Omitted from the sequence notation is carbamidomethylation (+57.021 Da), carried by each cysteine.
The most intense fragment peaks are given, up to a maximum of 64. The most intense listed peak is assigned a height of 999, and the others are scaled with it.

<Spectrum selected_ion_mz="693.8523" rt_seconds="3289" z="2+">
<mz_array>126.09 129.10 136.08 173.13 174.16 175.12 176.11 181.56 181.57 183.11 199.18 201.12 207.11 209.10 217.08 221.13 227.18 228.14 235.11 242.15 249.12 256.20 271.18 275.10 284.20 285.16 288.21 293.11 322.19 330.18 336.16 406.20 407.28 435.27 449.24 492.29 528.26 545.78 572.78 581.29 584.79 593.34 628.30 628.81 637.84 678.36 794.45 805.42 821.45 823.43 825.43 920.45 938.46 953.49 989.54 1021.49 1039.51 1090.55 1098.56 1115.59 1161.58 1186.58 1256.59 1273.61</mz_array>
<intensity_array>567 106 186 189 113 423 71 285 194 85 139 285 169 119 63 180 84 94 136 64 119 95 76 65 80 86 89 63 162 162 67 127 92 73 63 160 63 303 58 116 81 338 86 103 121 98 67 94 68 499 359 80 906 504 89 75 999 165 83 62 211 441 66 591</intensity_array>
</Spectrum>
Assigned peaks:
126.09  immonium K(ac)-NH3
173.13  a2+
175.12  y1+
183.11  b2-H2O+
201.12  b2+
207.11  int SF-CO
217.08  int TD
221.13  int FT-CO
235.11  int SF
249.12  int FT
322.19  y2+
330.18  b3-H2O+
336.16  int SFT
449.24  b4+
492.29  y3+
584.79  y9-H2O++
593.34  y4+
628.30  y10-H2O++
628.81  y10-H2O++ isotope
805.42  y6-H2O+
823.43  y6+
920.45  y7-H2O+
938.46  y7+
1021.49  y8-H2O+
1039.51  y8+
1186.58  y9+
1256.59  y10-NH3+
1273.61  y10+
Potential peptides:
1. ISFTDETTK(+42.01)FR [very strong]
Modified residues: acetylation on K9
Calculated mass: 1385.6827 Da
Share of listed intensity explained: 61%
Backbone bonds with an ion: 9 of 10
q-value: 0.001
Cleavage: one end was not made by the enzyme
Stretches of unproven order: E6-T7

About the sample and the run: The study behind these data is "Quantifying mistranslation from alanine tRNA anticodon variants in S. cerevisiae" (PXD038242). The sample comes from Saccharomyces cerevisiae. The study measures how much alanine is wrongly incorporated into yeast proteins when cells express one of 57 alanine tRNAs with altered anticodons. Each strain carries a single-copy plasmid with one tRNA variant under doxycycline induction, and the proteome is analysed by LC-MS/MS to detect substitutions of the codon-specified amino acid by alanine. Protease for the digest: trypsin. The peptide ions were fragmented by HCD; the mass spectrometer was Orbitrap Eclipse.